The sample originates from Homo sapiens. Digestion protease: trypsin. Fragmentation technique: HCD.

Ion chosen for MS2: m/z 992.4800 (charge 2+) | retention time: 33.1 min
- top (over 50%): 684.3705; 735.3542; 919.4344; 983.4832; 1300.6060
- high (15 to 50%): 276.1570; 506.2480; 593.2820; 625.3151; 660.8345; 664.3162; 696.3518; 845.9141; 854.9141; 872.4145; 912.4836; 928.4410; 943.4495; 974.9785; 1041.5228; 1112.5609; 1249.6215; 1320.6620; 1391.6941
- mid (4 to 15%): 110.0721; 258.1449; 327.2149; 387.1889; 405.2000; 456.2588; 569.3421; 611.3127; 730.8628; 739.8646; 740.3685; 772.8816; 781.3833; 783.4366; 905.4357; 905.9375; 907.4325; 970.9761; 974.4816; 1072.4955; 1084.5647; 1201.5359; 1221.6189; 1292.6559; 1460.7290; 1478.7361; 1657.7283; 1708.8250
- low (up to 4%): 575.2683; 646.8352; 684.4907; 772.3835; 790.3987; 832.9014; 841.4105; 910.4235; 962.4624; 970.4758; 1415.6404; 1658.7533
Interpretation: (ac)-KRELDVEEAHAASTEEK, probability 99%
Modifications: acetylation on the N-terminus
Calculated mass: 1982.9545 Da
Bonds covered: 16 of 16
Protein: m7GpppX diphosphatase (DCPS, Q96C86)
Protein's organism: Homo sapiens
Precursor neutral mass: 1982.945 Da
Residues whose order the peaks leave open: none
Annotation: {"110.0721": "H immonium", "258.1449": "y_2-H2O", "276.1570": "y_2", "327.2149": "b_2", "387.1889": "y_3-H2O", "405.2000": "y_3", "456.2588": "b_3", "506.2480": "y_4", "569.3421": "b_4", "575.2683": "y_5-H2O", "593.2820": "y_5", "625.3151": "b_10(2+)", "660.8345": "b_11(2+)", "664.3162": "y_6", "684.3705": "b_5", "696.3518": "b_12(2+)", "730.8628": "b_13-H2O(2+)", "735.3542": "y_7", "739.8646": "b_13(2+)", "740.3685": "b_13(2+) 13C", "781.3833": "b_14-H2O(2+)", "783.4366": "b_6", "790.3987": "b_14(2+)", "845.9141": "b_15-H2O(2+)", "854.9141": "b_15(2+)", "872.4145": "y_8", "907.4325": "y_16(2+)", "910.4235": "b_16-H2O(2+)", "912.4836": "b_7", "919.4344": "b_16(2+)", "943.4495": "y_9", "983.4832": "p-H2O(2+)", "1041.5228": "b_8", "1072.4955": "y_10", "1084.5647": "a_9", "1112.5609": "b_9", "1201.5359": "y_11", "1221.6189": "a_10", "1249.6215": "b_10", "1292.6559": "a_11", "1300.6060": "y_12", "1320.6620": "b_11", "1391.6941": "b_12", "1415.6404": "y_13", "1460.7290": "b_13-H2O", "1478.7361": "b_13", "1708.8250": "b_15"}